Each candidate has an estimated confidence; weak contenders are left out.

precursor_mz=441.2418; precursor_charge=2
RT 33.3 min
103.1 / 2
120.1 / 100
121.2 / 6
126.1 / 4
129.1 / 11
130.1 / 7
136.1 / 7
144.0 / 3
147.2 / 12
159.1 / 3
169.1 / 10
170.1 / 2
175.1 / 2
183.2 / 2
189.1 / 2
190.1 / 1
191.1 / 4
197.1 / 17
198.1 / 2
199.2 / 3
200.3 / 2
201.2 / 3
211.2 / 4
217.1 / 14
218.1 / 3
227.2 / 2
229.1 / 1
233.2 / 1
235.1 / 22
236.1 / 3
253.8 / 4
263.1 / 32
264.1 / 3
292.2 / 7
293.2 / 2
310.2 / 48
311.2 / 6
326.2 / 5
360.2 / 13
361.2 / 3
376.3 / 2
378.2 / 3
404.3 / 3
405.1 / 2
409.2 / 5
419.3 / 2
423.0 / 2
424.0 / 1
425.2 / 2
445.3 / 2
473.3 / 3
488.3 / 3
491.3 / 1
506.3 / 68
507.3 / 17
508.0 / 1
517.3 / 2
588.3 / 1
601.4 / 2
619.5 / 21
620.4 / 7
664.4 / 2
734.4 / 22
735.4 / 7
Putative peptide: FDIPVYK
Probability correct: 99%
Calculated mass: 880.4695 Da
Mass error: -0.5 ppm
Bonds covered: 6 of 6
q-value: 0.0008
Precursor neutral mass: 880.469 Da
Labelled peaks: y4 506.3 | y2 310.2 | b2 263.1 | a2 235.1 | y6 734.4 | y5 619.5 | y4 M+1 507.3 | y1 147.2 | y1-H2O 129.1 | b6 735.4 | y5 M+1 620.4 | immonium Y 136.1 | y2-H2O 292.2 | y3 409.2 | y4 2+ 253.8 | b4 473.3 | y4-H2O 488.3 | y5-H2O 601.4

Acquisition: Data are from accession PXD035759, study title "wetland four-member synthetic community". The sample: organism: Ruminiclostridium cellulolyticum + Desulfovibrio vulgaris + Methanospirillum hungatei + Methanosaeta concilii; strain: H10 + Hildenborough + JF-1 + GP6; material: cells (quad-culture cell pellet); medium: modified VM medium with 10 g/L cellulose. Protease for the digest: trypsin. The instrument was LTQ Orbitrap Elite, and the fragmentation method was HCD. Expect fragment mass errors of up to 0.5 m/z.